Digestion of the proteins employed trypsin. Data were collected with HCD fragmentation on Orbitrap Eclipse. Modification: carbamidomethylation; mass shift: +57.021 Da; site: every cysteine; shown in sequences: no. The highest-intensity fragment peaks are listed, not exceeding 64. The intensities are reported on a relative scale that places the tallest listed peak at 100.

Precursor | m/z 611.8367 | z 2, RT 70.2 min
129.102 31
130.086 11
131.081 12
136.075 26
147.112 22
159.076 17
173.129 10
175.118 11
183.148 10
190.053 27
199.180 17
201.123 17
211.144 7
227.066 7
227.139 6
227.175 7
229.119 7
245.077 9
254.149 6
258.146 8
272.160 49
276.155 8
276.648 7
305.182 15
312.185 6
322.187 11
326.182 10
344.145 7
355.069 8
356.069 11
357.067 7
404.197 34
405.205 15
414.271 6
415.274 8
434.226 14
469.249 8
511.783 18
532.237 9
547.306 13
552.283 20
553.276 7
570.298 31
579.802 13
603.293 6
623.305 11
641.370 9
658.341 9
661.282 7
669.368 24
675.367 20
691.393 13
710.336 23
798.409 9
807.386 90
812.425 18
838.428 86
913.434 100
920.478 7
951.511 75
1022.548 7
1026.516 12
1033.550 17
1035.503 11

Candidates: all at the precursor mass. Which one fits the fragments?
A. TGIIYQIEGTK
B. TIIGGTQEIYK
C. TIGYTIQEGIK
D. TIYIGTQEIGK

It's A: TGIIYQIEGTK.

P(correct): 0.99
Ion assignments: 147.112 [y1], 305.182 [y3], 434.226 [y4], 547.306 [y5], 675.367 [y6], 838.428 [y7], 951.511 [y8], 159.076 [b2], 272.160 [b3], 129.102 [y1-18], 130.086 [y1-17], 658.341 [y6-17], 254.149 [b3-18], 131.081 [a2], 136.075 [imm(Y)]
Looks chimeric with: SRGPATVEDLPSAFEEK (3+, m/z 611.64): 276.155 [y2], 469.249 [b5], 570.298 [b6], 623.305 [y5], 669.368 [b7], 710.336 [y6], 798.409 [b8], 807.386 [y7], 913.434 [b9], 1026.516 [b10], 1035.503 [y9]